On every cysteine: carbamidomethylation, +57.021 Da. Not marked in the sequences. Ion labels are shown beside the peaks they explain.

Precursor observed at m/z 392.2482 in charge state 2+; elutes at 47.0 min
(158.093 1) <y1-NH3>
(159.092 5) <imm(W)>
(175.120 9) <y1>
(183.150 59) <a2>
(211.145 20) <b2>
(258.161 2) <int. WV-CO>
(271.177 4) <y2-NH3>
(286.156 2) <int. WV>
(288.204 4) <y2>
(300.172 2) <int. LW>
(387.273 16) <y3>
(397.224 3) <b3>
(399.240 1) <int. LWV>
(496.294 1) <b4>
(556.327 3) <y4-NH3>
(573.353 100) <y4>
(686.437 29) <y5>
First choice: PLWVLR
Posterior probability: 99%
Formula: C39H62N10O7; Monoisotopic mass: 782.4803 Da; Intensity explained: 100%; Bonds covered: 5 of 5; Taxon: Homo sapiens

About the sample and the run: The sample material stems from Homo sapiens. The protease used was trypsin. Fragmented using HCD.